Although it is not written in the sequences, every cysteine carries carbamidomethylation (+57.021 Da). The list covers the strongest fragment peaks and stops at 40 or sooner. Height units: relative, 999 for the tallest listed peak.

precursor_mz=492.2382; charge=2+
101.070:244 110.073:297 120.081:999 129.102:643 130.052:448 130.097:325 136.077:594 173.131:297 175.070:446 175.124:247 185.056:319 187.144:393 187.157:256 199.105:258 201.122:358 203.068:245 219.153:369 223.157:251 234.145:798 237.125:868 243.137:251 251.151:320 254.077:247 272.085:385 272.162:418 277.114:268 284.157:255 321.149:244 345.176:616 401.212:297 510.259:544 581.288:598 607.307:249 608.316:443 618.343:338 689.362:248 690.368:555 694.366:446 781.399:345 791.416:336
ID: DSSLAFESK
Conf.: very strong
Modifications: none
Elemental formula: C42H66N10O17
Monoisotopic mass: 982.4607 Da
Matched intensity: 40%
Backbone bonds with an ion: 5 of 8
Species: Mus musculus
Measured neutral mass: 982.462 Da
Annotation: 120.081 -> immonium F; 129.102 -> y(1)-18; 175.070 -> a(2); 185.056 -> b(2)-18; 203.068 -> b(2); 234.145 -> y(2); 272.085 -> b(3)-18; 345.176 -> y(3)-18; 510.259 -> y(4); 581.288 -> y(5); 694.366 -> y(6); 781.399 -> y(7)

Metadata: Species of origin: Mus musculus. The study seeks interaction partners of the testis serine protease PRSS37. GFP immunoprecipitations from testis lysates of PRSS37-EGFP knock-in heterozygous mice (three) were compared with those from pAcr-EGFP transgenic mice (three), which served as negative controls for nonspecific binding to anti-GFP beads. Sample details: material: testis; genotype: PRSS37-EGFP knock-in heterozygous; extract: anti-GFP immunoprecipitation. The protease used was trypsin. Spectrometer: TripleTOF 5600.